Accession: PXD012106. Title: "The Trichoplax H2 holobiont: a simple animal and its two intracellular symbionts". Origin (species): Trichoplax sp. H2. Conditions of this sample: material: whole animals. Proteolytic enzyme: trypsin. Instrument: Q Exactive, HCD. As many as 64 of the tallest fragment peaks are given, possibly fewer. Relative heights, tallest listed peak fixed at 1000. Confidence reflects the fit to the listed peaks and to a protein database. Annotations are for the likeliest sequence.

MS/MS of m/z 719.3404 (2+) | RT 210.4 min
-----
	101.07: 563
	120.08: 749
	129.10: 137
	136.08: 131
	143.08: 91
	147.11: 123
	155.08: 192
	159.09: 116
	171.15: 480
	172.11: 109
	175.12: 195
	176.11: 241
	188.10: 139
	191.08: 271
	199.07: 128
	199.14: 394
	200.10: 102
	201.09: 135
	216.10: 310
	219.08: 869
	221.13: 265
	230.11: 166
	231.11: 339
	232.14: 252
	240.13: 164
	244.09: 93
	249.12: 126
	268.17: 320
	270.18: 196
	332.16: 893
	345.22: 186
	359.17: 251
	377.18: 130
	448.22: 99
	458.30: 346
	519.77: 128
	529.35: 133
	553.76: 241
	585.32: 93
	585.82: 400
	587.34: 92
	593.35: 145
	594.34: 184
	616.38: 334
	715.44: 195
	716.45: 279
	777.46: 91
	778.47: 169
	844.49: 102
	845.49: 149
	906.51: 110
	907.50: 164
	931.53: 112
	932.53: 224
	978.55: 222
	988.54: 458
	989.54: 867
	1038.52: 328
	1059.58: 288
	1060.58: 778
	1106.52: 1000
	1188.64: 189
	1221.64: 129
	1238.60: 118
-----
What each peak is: immonium F = 120.08, y1-H2O = 129.10, y1 = 147.11, b2-CH4SO = 155.08, a2 = 191.08, b2 = 219.08, b3-CH4SO = 268.17, b3 = 332.16, y4 = 458.30, y9^2 = 553.76, y5 = 587.34, y9 = 1106.52
Proposed peptide: M(+15.99)ALPC(+57.02)FDEPTLK [very likely]
Formula: C63H100N14O20S2
Monoisotopic mass: 1436.6680 Da
Error: -1.2 ppm
Share of listed intensity explained: 31%
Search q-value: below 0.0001
From protein: Aminopeptidase (TRIADDRAFT_36517, B3S7T8)
Protein positions: 140-151
Stretches of unproven order: M1-A2, P4-D7, P9-L11